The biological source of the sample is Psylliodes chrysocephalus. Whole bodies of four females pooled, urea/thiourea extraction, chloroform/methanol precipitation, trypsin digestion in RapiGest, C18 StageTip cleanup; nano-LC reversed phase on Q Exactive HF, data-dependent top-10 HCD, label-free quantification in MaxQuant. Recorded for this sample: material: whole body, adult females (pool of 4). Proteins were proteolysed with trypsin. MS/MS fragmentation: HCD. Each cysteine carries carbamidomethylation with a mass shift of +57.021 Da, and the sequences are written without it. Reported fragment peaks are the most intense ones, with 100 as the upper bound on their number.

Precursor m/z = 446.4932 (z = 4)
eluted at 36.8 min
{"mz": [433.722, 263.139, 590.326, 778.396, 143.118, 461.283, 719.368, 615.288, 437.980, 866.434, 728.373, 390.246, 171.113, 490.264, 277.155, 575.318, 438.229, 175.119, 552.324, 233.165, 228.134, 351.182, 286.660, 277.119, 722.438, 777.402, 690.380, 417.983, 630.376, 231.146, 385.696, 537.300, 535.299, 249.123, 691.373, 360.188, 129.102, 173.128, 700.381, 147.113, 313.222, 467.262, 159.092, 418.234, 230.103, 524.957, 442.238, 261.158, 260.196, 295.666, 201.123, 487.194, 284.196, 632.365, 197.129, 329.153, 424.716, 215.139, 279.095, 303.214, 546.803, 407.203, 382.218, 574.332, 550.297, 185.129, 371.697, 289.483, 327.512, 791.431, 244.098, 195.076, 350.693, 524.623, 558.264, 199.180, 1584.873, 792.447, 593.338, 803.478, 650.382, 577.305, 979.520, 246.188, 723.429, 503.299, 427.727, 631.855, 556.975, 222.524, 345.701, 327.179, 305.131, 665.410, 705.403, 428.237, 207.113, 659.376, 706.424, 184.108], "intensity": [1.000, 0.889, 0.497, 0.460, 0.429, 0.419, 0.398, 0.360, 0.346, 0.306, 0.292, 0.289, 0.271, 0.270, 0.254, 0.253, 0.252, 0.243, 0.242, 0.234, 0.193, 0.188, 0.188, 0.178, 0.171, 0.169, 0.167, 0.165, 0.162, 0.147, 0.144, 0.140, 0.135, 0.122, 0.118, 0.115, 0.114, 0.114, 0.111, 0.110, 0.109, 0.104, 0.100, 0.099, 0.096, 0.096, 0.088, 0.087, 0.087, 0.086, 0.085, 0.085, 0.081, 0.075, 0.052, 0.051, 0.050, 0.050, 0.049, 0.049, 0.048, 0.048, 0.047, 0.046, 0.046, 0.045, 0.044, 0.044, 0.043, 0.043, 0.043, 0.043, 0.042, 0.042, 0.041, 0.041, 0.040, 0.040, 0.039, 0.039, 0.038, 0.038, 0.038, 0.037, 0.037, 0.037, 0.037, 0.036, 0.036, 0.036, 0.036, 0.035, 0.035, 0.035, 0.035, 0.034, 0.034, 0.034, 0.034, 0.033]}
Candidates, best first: {"NPTAHLGLIFEEASKR": 0.99}
Monoisotopic mass: 1781.9424 Da
Error: +0.7 ppm
Bonds covered: 14 of 15
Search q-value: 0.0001
Organism: Psylliodes chrysocephalus
Measured neutral mass: 1781.944 Da
Identified fragments:
175.119 → y1
184.108 → a2
195.076 → b2-NH3
231.146 → y4^2
284.196 → int. LGL
286.660 → y5-H2O^2
289.483 → y7^3
295.666 → y5^2
303.214 → y2
327.179 → y8^3
327.512 → y8^3 M+1
351.182 → y6-H2O^2
360.188 → y6^2
390.246 → y3
407.203 → int. PTAH
417.983 → y15^4
418.234 → y15^4 M+1
424.716 → y7-H2O^2
433.722 → y7^2
442.238 → precursor-NH3^4
461.283 → y4
467.262 → y12^3
490.264 → y8^2
524.623 → y14^3
546.803 → y9^2
556.975 → y15^3
575.318 → y10^2
577.305 → int. PTAHLG
590.326 → y5
631.855 → y11^2
719.368 → y6
866.434 → y7
979.520 → y8